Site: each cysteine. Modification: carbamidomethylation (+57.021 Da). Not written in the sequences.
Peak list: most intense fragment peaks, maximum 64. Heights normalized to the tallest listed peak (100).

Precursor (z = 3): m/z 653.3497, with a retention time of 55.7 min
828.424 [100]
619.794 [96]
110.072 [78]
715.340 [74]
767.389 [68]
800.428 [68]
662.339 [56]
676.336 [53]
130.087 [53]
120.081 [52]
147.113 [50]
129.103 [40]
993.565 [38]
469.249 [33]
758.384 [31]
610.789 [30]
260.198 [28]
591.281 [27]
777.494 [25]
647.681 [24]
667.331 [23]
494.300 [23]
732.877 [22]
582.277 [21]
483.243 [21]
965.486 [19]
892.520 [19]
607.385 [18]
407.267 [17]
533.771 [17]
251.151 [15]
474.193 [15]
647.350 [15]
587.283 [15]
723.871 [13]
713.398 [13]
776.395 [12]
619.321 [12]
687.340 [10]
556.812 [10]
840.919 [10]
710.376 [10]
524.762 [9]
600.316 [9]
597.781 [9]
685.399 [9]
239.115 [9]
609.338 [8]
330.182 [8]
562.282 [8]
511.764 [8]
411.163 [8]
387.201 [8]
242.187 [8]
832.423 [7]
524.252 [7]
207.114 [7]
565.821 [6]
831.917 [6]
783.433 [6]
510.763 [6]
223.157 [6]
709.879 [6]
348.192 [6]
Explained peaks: 147.113 y1 | 260.198 y2 | 407.267 y3 | 494.300 y4 | 607.385 y5 | 777.494 y7 | 892.520 y8 | 993.565 y9 | 565.821 y10 2+ | 474.193 b4 | 587.283 b5 | 715.340 b6 | 828.424 b7 | 965.486 b8 | 483.243 b8 2+ | 533.771 b9 2+ | 591.281 b10 2+ | 619.794 b11 2+ | 676.336 b12 2+ | 732.877 b13 2+ | 776.395 b14 2+ | 129.103 y1-H2O | 130.087 y1-NH3 | 242.187 y2-H2O | 556.812 y10-H2O 2+ | 524.762 b9-H2O 2+ | 582.277 b10-H2O 2+ | 610.789 b11-H2O 2+ | 667.331 b12-H2O 2+ | 723.871 b13-H2O 2+ | 767.389 b14-H2O 2+ | 840.919 b15-H2O 2+ | 687.340 a6 | 800.428 a7 | 647.350 prec-H2O 3+ | 647.681 prec-NH3 3+ | 223.157 internal LH-CO | 239.115 internal HT | 251.151 internal LH | 330.182 internal LSF-H2O | 348.192 internal LSF | 411.163 internal HTDG | 110.072 imm H | 120.081 imm F
Hits:
1. DSDRLQLHTDGILSFLK (99%)
Calculated mass: 1957.0269 Da | Explained intensity: 83% | Bonds covered: 13 of 16 | Protein match: Archaemetzincin-1 (AMZ1, Q400G9) | Location: 149-165 | Protein's organism: Homo sapiens | Observed mass: 1957.027 Da | Order not fixed by the main ion series: D1-R4

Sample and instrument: Organism(s): Homo sapiens. Proteins were proteolysed with trypsin. Which fragmentation method? HCD.